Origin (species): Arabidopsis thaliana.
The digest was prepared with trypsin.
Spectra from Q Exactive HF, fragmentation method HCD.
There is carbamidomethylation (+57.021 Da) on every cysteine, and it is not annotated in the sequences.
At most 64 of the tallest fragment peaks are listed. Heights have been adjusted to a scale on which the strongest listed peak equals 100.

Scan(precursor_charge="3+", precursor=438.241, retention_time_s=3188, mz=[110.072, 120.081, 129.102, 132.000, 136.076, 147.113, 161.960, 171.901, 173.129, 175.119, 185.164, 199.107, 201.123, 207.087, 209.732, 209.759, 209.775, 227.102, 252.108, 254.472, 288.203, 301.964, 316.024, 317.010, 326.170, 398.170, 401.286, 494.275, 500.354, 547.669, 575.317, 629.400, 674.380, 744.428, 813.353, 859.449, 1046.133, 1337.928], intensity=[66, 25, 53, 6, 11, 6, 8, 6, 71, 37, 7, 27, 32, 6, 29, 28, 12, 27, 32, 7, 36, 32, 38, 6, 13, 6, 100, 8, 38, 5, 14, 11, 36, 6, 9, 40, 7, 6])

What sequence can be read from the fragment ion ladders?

Neutral mass 1311.701 Da (precursor m/z 438.241, 3+).

Stepping through the y ions from the C-terminus, beginning from water plus a proton (19.018):
y1 175.119: +156.101 = R
y2 288.203: +113.084 = L/I
y3 401.286: +113.083 = L/I
y4 500.354: +99.068 = V
y5 629.400: +129.046 = E
y6 744.428: +115.028 = D
y7 859.449: +115.021 = D
From the last y ion to the whole peptide (MH+): 453.26 = an open gap

b ions: N-terminus first, starting mass one proton (1.007):
b2 227.102: +226.095 = possibly E + P
b3 326.170: +99.068 = V
b? 813.353: +487.183 = an open gap

Given the precursor mass, the b ion at 326.170 and the y ion at 859.449 break bonds that are 128.10 apart: K

Combined: [gap 226.095]VKDDEVLLR. These steps give only the mass of each gap. I and L are not distinguished.

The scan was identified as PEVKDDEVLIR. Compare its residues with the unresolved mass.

Gap 226.095 -> PE (226.095)
Calculated mass 1311.703 Da; observed 1311.701 Da.

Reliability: 99%
Assigned peaks:
175.119: y1+
199.107: a2+
227.102: b2+
288.203: y2+
326.170: b3+
401.286: y3+
494.275: y8++
500.354: y4+
629.400: y5+
744.428: y6+
813.353: b7+
859.449: y7+